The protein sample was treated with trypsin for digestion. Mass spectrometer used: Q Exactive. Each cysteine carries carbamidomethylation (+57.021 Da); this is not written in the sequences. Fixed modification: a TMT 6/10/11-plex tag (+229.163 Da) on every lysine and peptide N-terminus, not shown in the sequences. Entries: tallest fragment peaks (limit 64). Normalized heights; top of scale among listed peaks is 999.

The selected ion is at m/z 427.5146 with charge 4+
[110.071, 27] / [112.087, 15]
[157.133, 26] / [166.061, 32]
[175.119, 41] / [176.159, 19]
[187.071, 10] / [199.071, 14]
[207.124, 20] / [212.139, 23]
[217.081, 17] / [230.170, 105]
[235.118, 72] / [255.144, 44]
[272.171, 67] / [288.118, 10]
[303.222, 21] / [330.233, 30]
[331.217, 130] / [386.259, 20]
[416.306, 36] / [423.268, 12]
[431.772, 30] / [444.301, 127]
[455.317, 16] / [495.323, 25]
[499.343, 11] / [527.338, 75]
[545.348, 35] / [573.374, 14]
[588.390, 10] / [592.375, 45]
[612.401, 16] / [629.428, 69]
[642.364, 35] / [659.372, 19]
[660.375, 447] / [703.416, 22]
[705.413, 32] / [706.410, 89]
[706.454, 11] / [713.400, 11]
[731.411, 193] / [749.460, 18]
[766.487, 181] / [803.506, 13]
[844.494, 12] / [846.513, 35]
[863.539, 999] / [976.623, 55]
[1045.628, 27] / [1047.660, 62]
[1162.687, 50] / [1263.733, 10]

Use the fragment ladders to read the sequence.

Neutral mass 1706.029 Da (precursor m/z 427.5146, 4+).

y ladder, starting at 19.018 for water plus a proton, read from the C-terminus:
y1 175.119: +156.101 = R
y2 272.171: +97.052 = P
y3 629.428: +357.257 = K(+229.16)
y4 766.487: +137.059 = H
y5 863.539: +97.052 = P
y6 976.623: +113.084 = L/I
y7 1047.660: +71.037 = A
y8 1162.687: +115.027 = D
y9 1263.733: +101.046 = T
What is left from the last y ion to MH+: 443.30 = maybe L/I + T, after taking off the terminal +229.16; order not shown

Series: b; read from: N-terminus; start: a proton (1.007):
b1 331.217: +330.210 = T with the terminal +229.16
b2 444.301: +113.084 = L/I
b3 545.348: +101.047 = T
b4 660.375: +115.027 = D
b5 731.411: +71.036 = A
b6 844.494: +113.083 = L/I

Matched peptide: TLTDALPHKPR. Calculated mass: 1706.024 Da. These steps cannot tell L from I.

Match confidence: 99%
Fragment ions: 175.119 y(1); 272.171 y(2); 629.428 y(3); 766.487 y(4); 863.539 y(5); 976.623 y(6); 1047.660 y(7); 1162.687 y(8); 1263.733 y(9); 331.217 b(1); 444.301 b(2); 545.348 b(3); 660.375 b(4); 731.411 b(5); 844.494 b(6); 255.144 y(2)-NH3; 612.401 y(3)-NH3; 749.460 y(4)-NH3; 846.513 y(5)-NH3; 527.338 b(3)-H2O; 642.364 b(4)-H2O; 713.400 b(5)-H2O; 303.222 a(1); 416.306 a(2); 703.416 a(5); 187.071 internal DA; 199.071 internal TD-H2O; 207.124 internal PH-CO; 217.081 internal TD; 235.118 internal PH; 288.118 internal TDA; 455.317 internal KP; 495.323 internal HK; 592.375 internal PHK; 110.071 imm(H); 112.087 imm(R-NH3); 230.170 intact tag